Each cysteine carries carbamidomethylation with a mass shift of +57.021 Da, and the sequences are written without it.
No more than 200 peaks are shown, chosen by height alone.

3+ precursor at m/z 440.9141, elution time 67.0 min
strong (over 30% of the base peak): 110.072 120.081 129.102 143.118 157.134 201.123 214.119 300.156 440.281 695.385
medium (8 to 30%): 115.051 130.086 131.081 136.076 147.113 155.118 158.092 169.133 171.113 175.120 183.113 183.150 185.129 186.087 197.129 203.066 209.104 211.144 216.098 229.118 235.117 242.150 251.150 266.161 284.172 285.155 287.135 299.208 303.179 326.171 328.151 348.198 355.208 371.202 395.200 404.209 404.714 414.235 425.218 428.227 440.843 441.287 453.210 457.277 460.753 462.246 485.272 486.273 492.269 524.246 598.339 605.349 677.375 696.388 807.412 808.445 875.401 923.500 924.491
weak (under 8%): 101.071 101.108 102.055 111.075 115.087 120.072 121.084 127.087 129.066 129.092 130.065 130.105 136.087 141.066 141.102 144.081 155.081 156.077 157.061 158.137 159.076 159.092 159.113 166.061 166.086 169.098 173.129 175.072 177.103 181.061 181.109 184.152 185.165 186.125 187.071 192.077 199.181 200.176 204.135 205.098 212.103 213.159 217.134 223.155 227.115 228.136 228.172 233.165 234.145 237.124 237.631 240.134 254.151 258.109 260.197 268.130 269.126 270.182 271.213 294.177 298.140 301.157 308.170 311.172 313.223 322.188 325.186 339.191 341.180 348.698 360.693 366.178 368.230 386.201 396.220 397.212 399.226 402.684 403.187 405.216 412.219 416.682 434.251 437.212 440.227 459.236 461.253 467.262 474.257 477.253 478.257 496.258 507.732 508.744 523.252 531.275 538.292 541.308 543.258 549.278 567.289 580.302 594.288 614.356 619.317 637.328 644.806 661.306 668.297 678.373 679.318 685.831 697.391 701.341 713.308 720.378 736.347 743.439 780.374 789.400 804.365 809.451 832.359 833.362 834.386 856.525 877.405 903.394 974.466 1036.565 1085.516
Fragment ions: 101.108 imm(K), 110.072 imm(H), 111.075 imm(H) M+1, 115.051 b1, 129.102 y1-H2O, 130.086 y1-NH3, 130.105 y1-H2O M+1, 147.113 y1, 177.103 y3-H2O^2, 186.125 a2, 214.119 b2, 228.136 GLG internal, 234.145 y2, 285.155 b3, 300.156 AID internal, 301.157 AID internal M+1, 308.170 LGH internal, 325.186 PGLG internal, 326.171 DLP internal, 339.191 y7-H2O^2, 348.198 y7^2, 348.698 y7^2 M+1, 371.202 y3, 396.220 y8-NH3^2, 399.226 VAID internal, 428.227 y4, 462.246 y9^2, 541.308 y5, 549.278 PGLGHS internal, 598.339 y6, 677.375 y7-H2O, 678.373 y7-H2O M+1, 695.385 y7, 696.388 y7 M+1, 697.391 y7 M+2, 923.500 y9, 1036.565 y10
Best match: (carb)-AVAIDLPGLGHSK
Probability: 99%
PTMs: carbamylation on the N-terminus | Backbone bonds with an ion: 11 of 12 | Protein: Putative protein-lysine deacylase ABHD14B (ABHD14B, Q96IU4) | Taxon: Homo sapiens | Observed mass: 1319.720 Da

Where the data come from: The sample was taken from Homo sapiens. Conditions of this sample: material: liver tissue; method: LC-MS/MS, Q Exactive HF. Cleaved with trypsin. Ions fragmented via HCD.